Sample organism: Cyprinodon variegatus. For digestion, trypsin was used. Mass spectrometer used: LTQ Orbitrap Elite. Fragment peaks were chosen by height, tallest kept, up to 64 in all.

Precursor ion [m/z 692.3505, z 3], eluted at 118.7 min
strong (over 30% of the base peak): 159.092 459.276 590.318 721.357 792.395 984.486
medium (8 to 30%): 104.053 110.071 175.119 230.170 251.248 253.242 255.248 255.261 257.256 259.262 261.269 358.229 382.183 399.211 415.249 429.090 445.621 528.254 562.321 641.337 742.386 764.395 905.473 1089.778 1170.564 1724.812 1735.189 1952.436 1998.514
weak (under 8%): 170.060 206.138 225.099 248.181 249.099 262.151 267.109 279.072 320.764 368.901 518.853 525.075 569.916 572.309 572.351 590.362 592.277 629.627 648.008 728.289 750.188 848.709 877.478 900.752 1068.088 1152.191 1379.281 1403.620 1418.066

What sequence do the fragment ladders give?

Precursor at m/z 692.3505 and 3+, hence neutral mass 2074.030 Da.

The y-ion series, read from the C-terminus, with a start of 19.018 (water plus a proton):
y1 175.119: +156.101 = R
y2 262.151: +87.032 = S
y3 399.211: +137.060 = H
y4 528.254: +129.043 = E
y5 641.337: +113.083 = L/I
y6 742.386: +101.049 = T
y? 984.486: +242.100 = possibly N + Q
y? 1170.564: +186.078 = W
What is left from the last y ion to MH+: 904.47 = a gap, left open

b ladder from the N-terminus, baseline proton = 1.007:
b1 358.229: +357.222 = Q with the terminal +229.16
b2 459.276: +101.047 = T
b3 590.318: +131.042 = M
b4 721.357: +131.039 = M
b5 792.395: +71.038 = A
b6 905.473: +113.078 = L/I

Reading, N- to C-terminus: [TMT6plex]-QTMMALW[gap 242.100]TLEHSR (unresolved stretches are given as masses). L = Leu or Ile.

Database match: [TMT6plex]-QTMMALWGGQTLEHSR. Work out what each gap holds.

- GGQ: calculated 242.102, observed 242.100
Its calculated mass is 2074.029 Da, and the precursor gives 2074.030.

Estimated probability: 0.99
Annotation: 104.05 -> imm(M), 110.07 -> imm(H), 159.09 -> imm(W), 175.12 -> y(1), 225.10 -> HS internal, 230.17 -> tag ion, 249.10 -> EH-H2O internal, 262.15 -> y(2), 267.11 -> EH internal, 358.23 -> b(1), 382.18 -> y(3)-NH3, 399.21 -> y(3), 459.28 -> b(2), 528.25 -> y(4), 562.32 -> a(3), 572.31 -> b(3)-H2O, 590.32 -> b(3), 641.34 -> y(5), 721.36 -> b(4), 742.39 -> y(6), 764.40 -> a(5), 792.40 -> b(5), 905.47 -> b(6), 984.49 -> y(9), 1170.56 -> y(10)